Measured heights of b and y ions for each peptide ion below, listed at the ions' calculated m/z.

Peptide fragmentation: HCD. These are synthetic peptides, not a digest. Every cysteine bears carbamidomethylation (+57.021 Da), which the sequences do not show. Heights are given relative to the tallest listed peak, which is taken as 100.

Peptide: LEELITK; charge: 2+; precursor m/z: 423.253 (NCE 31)
732.414 100 y_6
603.371 99 y_5
485.261 12 b_4
474.329 17 y_4
372.177 28 b_3
361.245 23 y_3
248.160 59 y_2
243.134 57 b_2
147.113 30 y_1

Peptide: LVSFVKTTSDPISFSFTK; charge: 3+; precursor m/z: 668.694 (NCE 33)
1330.652 26 y_12
1128.557 18 y_10
1078.578 22 b_10
945.996 13 y_17++
926.498 71 y_8
896.462 47 y_16++
852.946 12 y_15++
829.445 23 y_7
779.412 23 y_14++
729.877 28 y_13++
716.361 100 y_6
629.329 26 y_5
482.261 26 y_4
463.753 32 y_8++
395.229 13 y_3
248.160 23 y_2
213.160 74 b_2
147.113 48 y_1

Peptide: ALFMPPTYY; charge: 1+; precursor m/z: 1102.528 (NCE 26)
1031.491 1 y_8
921.454 6 b_8
918.407 1 y_7
771.338 6 y_6
758.391 2 b_7
657.343 1 b_6
640.298 100 y_5
560.290 2 b_5
543.245 2 y_4
463.237 1 b_4
446.192 1 y_3
345.145 1 y_2
332.197 7 b_3
185.128 1 b_2

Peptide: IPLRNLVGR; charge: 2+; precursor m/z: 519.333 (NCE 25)
863.546 45 b_8
806.525 26 b_7
594.372 13 b_5
558.336 29 y_5
480.329 15 b_4
462.791 35 y_8++
414.264 14 y_7++
357.722 11 y_6++
331.209 12 y_3
232.140 30 y_2
211.144 16 b_2
175.119 100 y_1